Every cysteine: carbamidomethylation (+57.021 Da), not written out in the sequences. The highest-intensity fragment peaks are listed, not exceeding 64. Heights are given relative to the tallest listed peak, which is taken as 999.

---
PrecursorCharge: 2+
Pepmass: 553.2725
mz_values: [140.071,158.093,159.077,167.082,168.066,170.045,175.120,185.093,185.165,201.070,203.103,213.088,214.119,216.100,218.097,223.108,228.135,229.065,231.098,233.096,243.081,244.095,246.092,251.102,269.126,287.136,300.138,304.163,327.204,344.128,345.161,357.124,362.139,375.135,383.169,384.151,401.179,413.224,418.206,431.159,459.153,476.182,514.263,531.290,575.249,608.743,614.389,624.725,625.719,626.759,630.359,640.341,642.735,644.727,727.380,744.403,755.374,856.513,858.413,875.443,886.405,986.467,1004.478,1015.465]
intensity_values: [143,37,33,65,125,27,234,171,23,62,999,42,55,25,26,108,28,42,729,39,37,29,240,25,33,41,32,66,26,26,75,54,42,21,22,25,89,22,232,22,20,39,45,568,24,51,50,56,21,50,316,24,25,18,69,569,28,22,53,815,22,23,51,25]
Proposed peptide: TEMNVLNER (prob. 99%)
Modified residues: none
Molecular formula: C44H76N14O17S
Monoisotopic mass: 1104.5234 Da
Precursor error: +6.4 ppm
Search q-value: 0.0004
Taxon: Mytilus galloprovincialis
Precursor neutral mass: 1104.530 Da
Residues whose order the peaks leave open: none
What each peak is: [(175.12, "y1"), (304.16, "y2"), (418.21, "y3"), (531.29, "y4"), (630.36, "y5"), (744.40, "y6"), (875.44, "y7"), (1004.48, "y8"), (231.10, "b2"), (362.14, "b3"), (476.18, "b4"), (575.25, "b5"), (158.09, "y1-NH3"), (287.14, "y2-NH3"), (401.18, "y3-NH3"), (514.26, "y4-NH3"), (727.38, "y6-NH3"), (858.41, "y7-NH3"), (986.47, "y8-H2O"), (213.09, "b2-H2O"), (344.13, "b3-H2O"), (459.15, "b4-NH3"), (203.10, "a2"), (214.12, "NV internal"), (216.10, "NE-CO internal"), (218.10, "MN-CO internal"), (228.14, "LN internal"), (244.10, "NE internal"), (246.09, "MN internal"), (327.20, "NVL internal"), (345.16, "MNV internal"), (357.12, "EMN-H2O internal"), (375.14, "EMN internal")]

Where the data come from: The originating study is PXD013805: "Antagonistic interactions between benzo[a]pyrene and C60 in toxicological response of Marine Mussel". The sample derives from Mytilus galloprovincialis. Proteins were proteolysed with trypsin. Which instrument? LTQ Orbitrap Velos.